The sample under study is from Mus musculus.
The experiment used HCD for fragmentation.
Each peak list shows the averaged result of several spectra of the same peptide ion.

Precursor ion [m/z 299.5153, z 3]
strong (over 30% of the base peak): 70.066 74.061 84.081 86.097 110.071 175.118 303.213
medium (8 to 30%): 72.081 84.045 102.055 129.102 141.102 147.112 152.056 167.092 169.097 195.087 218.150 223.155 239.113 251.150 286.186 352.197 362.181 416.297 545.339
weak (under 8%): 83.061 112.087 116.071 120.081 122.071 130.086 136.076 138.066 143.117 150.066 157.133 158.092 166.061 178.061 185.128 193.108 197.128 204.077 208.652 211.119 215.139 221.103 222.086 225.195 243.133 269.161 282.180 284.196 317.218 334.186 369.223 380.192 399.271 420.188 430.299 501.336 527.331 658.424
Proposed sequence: THLELKR [almost certain, 99%]
Elemental formula: C39H69N13O11
Theoretical neutral mass: 895.5240 Da
Matched intensity: 64%
Backbone bonds with an ion: 5 of 6
Organism: Mus musculus
Residues whose order the peaks leave open: T1-H2
Marked peaks: Imm-L/I at 86.097, Imm-H at 110.071, y1 at 175.118, a1 at 74.061, Imm-K-NH3 at 84.081, y2 at 303.213, b2 at 239.113, y4 at 545.339, internal HL at 251.150, Imm-E-H2O at 84.045, y3 at 416.297, internal HL-CO at 223.155, b3 at 352.197, Imm-E at 102.055, internal HLE-H2O at 362.181, y2-NH3 at 286.186, internal LE-CO at 215.139, y5 at 658.424, b2-H2O at 221.103, Imm-R-NH3 at 112.087, y3++ at 208.652, internal HLE at 380.192, internal LE at 243.133, y1-NH3 at 158.092, b3-H2O at 334.186, a2 at 211.119, y4-H2O at 527.331, y3-NH3 at 399.271